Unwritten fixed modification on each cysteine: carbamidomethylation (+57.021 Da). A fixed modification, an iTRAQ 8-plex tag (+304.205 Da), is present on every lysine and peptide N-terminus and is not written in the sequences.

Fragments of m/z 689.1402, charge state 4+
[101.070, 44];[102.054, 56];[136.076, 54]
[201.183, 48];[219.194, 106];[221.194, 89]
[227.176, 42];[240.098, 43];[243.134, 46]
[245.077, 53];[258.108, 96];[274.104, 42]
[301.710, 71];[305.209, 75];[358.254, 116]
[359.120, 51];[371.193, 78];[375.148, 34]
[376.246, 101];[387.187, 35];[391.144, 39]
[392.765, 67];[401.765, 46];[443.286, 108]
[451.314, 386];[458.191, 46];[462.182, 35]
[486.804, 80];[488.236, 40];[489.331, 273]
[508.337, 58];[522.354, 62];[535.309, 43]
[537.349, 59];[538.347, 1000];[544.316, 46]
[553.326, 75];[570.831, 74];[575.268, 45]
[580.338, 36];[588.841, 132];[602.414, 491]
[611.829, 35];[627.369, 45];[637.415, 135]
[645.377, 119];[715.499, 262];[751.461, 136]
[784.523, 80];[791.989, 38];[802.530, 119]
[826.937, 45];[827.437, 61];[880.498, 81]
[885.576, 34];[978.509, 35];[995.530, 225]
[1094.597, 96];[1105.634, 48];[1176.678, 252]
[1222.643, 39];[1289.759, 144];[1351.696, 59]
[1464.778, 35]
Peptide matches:
1. AILLSTSDAIIEQVDENVSK, 0.99
Mods: only the fixed ones | Calculated mass: 2752.5320 Da | Precursor error: -0.1 ppm | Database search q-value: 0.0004 | From protein: Uncharacterized protein (PHATRDRAFT_9654, B7FPZ7) | Protein positions: 173-192 | Residues the ladder does not order: T6-D8
Annotation:
451.314,y1
538.347,y2
637.415,y3
751.461,y4
880.498,y5
995.530,y6
1094.597,y7
1222.643,y8
611.829,y8^2+
1351.696,y9
1464.778,y10
376.246,b1
489.331,b2
602.414,b3
715.499,b4
802.530,b5
1105.634,b8
1176.678,b9
1289.759,b10
978.509,y6-NH3
784.523,b5-H2O
885.576,b6-H2O
227.176,internal IL
240.098,internal EQ-H2O
243.134,internal IE
245.077,internal DE
258.108,internal EQ
274.104,internal SDA
359.120,internal DEN
371.193,internal IEQ
375.148,internal TSDA
387.187,internal SDAI
391.144,internal STSD
101.070,imm. Q
102.054,imm. E
305.209,tag ion

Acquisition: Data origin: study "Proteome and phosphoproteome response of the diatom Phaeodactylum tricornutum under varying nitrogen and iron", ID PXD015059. Material from Phaeodactylum tricornutum was analysed. The proteins were cleaved with trypsin. Which instrument? LTQ Orbitrap Velos.